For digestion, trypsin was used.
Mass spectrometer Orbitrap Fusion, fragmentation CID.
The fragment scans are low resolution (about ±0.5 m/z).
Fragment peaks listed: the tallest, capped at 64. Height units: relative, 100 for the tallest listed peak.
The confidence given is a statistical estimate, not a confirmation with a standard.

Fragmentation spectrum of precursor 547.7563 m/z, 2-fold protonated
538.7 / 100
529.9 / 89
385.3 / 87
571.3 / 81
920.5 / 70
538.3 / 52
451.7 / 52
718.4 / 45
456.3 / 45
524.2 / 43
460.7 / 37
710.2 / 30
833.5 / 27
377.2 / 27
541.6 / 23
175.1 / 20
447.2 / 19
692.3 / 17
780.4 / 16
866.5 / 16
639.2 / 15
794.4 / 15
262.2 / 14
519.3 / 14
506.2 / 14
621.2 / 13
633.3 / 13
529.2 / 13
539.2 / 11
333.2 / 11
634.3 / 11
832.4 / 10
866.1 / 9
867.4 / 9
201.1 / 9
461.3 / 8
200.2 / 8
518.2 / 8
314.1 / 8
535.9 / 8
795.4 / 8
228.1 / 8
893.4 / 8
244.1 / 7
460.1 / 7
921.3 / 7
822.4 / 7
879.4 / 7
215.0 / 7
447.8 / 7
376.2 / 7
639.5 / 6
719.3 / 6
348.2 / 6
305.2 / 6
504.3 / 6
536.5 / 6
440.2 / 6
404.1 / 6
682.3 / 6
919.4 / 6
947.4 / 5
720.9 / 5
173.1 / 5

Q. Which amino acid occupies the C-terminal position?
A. Arginine, symbol R.

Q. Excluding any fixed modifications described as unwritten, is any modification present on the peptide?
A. No, there is none to report.

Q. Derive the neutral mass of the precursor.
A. Multiplying (m/z − 1.00728) by 2 gives a neutral mass of 1093.498 Da.

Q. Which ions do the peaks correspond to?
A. y3 385.3 | y4 456.3 | y5 571.3 | y6 718.4 | y7 833.5 | y8 920.5 | y8 2+ 460.7 | y9 2+ 504.3 | b3 262.2 | b4 377.2 | b5 524.2 | b6 639.2 | b7 710.2 | b3-H2O 244.1 | b5-H2O 506.2 | b6-H2O 621.2 | b7-H2O 692.3 | a7 682.3 | b2 or y1 175.1 | parent-H2O 2+ 538.7 | y6 isotope 719.3

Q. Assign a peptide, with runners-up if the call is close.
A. SSSDFDAPLR (prob. 99%)

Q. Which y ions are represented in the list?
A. y3, y4, y5, y6, y7, y8 and y9.

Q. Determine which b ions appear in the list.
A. b3, b4, b5, b6 and b7.

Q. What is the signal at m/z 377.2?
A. The ion at m/z 377.2 is b4, corresponding to the first 4 residues (SSSD), charge 1+.